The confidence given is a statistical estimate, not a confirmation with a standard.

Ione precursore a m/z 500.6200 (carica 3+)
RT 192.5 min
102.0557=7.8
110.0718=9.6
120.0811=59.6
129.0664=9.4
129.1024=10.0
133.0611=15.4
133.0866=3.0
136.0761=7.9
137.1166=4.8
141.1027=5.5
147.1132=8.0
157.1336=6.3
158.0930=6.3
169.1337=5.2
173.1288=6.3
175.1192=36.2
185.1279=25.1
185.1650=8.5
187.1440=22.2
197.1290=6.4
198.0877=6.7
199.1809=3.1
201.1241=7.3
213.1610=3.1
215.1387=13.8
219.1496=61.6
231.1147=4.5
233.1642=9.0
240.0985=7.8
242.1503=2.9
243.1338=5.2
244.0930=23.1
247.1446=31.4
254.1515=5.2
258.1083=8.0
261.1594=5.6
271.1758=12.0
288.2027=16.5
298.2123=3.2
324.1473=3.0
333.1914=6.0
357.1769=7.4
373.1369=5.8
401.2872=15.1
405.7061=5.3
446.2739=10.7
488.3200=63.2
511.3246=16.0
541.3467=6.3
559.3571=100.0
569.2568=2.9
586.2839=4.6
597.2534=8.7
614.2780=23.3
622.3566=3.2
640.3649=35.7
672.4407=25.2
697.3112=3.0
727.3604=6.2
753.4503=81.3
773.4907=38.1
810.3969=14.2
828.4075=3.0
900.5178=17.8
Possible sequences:
1. N(deam)QEQLLTLASILR: 60%
2. NQ(deam)EQLLTLASILR: 35%
Protein: Heme-binding protein 2 (HEBP2, Q9Y5Z4)
Annotated peaks (top candidate): y5 (559.3571), y4 (488.3200), y7 (773.4907), y1 (175.1192), y6 (672.4407), int(LA) (185.1279), b5 (614.2780), b2 (244.0930), int(LT-CO) (187.1440), y2 (288.2027), y3 (401.2872), b7-H2O (810.3969), int(LT) (215.1387), y2-NH3 (271.1758), b5-NH3 (597.2534), int(QE) (258.1083), int(QE-H2O) (240.0985), E immonium (102.0557), int(SI) (201.1241), int(LT-H2O) (197.1290), y5-H2O (541.3467), int(LA-CO) (157.1336), int(SI-CO) (173.1288), y1-NH3 (158.0930), b6 (727.3604), b3 (373.1369), a5 (586.2839), b7 (828.4075), int(QL) (242.1503)

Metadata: Species: Homo sapiens. The sample: material: prostate tissue, formalin-fixed paraffin-embedded; method: Super-SILAC spike-in standard, SAX fractionation, Q Exactive; extract: whole cell protein extract, FASP digest. Peptides were generated by digestion with trypsin. For these spectra the fragmentation method was HCD.